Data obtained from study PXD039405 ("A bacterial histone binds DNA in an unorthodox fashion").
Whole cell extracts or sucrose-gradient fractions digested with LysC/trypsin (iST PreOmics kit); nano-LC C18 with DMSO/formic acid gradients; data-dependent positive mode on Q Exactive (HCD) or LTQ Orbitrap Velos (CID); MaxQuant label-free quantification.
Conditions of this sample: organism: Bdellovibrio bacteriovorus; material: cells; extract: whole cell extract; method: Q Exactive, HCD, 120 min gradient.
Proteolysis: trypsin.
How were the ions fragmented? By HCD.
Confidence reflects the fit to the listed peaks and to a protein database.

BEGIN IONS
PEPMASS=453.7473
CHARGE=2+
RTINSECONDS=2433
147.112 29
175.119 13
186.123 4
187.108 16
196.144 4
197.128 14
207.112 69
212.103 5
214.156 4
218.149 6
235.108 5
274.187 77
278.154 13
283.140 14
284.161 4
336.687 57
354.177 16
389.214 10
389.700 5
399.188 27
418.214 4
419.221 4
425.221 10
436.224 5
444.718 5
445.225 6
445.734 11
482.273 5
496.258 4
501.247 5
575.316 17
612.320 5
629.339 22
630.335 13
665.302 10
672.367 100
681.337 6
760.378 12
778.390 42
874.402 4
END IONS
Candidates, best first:
1) KPNAAFMK	99%
Elemental formula: C41H67N11O10S
Error: +0.8 ppm
Explained intensity: 27%
Cleavages seen: 6 of 7
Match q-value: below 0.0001
Observed mass: 905.480 Da
Marked peaks: 147.112 y1, 278.154 y2, 283.140 internal PNA, 354.177 internal PNAA, 389.700 y7 2+, 425.221 y3, 482.273 b5, 496.258 y4, 501.247 internal PNAAF, 629.339 b6, 681.337 y6, 760.378 b7, 778.390 y7